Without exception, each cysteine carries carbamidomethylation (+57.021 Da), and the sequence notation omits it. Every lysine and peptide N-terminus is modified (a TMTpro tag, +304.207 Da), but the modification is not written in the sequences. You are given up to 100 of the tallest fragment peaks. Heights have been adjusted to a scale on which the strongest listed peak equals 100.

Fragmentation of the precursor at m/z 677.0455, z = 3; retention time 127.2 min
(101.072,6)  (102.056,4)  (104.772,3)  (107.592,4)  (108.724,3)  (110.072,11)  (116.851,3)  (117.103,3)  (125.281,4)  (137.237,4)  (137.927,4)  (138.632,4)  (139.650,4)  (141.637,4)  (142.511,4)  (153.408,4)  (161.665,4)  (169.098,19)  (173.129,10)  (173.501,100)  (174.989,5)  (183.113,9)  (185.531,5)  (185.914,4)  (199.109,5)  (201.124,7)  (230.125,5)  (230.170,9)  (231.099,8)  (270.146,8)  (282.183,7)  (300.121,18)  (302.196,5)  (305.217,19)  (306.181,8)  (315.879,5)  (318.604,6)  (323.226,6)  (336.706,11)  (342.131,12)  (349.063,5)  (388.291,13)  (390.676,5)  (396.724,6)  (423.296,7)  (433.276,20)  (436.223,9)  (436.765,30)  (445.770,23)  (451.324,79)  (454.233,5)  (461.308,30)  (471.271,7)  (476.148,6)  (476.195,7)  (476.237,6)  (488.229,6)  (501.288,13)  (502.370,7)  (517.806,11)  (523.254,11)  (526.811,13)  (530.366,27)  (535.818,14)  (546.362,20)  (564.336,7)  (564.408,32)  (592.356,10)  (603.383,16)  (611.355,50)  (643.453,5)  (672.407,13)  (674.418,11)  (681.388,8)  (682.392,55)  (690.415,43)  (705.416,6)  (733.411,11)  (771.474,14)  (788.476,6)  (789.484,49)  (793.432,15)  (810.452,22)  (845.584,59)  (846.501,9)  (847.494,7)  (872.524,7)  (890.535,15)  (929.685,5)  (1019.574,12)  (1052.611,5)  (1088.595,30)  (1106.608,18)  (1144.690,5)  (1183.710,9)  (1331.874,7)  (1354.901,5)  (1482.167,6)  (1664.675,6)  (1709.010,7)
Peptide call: QIGSVTESLQACK
Match confidence: 0.50
Other contenders: QIGSVTESIQACK (prob. 0.50)
Measured neutral mass: 2028.115 Da
Peak assignments (first sequence):
- y1, 451.324
- y2, 611.355
- y2++, 306.181
- y3, 682.392
- y4, 810.452
- b1, 433.276
- b2, 546.362
- b3, 603.383
- b4, 690.415
- b5, 789.484
- b6, 890.535
- b7, 1019.574
- b8, 1106.608
- y4-NH3, 793.432
- b4-H2O, 672.407
- b5-H2O, 771.474
- b6-H2O, 872.524
- b8-H2O, 1088.595
- Q immonium, 101.072
- E immonium, 102.056
- cleaved tag, 305.217

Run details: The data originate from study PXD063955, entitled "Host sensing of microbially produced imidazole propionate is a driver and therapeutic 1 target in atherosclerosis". Sample source (organism): Mus musculus. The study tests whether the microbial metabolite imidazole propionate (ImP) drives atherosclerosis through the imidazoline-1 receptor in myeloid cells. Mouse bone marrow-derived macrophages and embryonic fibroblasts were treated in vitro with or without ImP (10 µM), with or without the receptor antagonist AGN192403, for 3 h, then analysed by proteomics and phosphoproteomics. Peptides were generated by digestion with trypsin. Tandem mass spectra were obtained on Orbitrap Fusion by means of HCD fragmentation.